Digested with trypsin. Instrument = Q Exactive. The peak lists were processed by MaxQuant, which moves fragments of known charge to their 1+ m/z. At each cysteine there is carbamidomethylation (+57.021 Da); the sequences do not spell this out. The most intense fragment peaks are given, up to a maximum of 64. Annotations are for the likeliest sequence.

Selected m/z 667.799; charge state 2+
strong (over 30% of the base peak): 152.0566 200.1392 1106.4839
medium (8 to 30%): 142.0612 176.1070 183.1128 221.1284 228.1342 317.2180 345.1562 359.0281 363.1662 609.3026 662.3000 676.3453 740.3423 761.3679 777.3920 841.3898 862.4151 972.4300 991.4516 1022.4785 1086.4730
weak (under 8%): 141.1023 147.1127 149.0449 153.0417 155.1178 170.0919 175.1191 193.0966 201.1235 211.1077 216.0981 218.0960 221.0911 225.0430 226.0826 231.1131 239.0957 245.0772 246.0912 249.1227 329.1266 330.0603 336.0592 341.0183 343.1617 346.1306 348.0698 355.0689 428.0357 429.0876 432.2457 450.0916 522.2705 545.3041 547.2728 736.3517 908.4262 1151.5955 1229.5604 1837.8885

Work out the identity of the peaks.
175.1191 = y1 +R, 522.2705 = y4 +TM(ox)V, 609.3026 = y5 +S, 740.3423 = y6 +M, 841.3898 = y7 +T, 972.4300 = y8 +M, 1086.4730 = y9 +N, 249.1227 = b2 +FT, 363.1662 = b3 +N, 545.3041 = y5-CH4SO, 676.3453 = y6-CH4SO, 777.3920 = y7-CH4SO, 908.4262 = y8-CH4SO, 1022.4785 = y9-CH4SO, 231.1131 = b2-H2O, 345.1562 = b3-H2O, 221.1284 = a2

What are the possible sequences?
FTNMTMSTM(ox)VR (confidence 99%)

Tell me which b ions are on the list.
b2 and b3.

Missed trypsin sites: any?
It has none.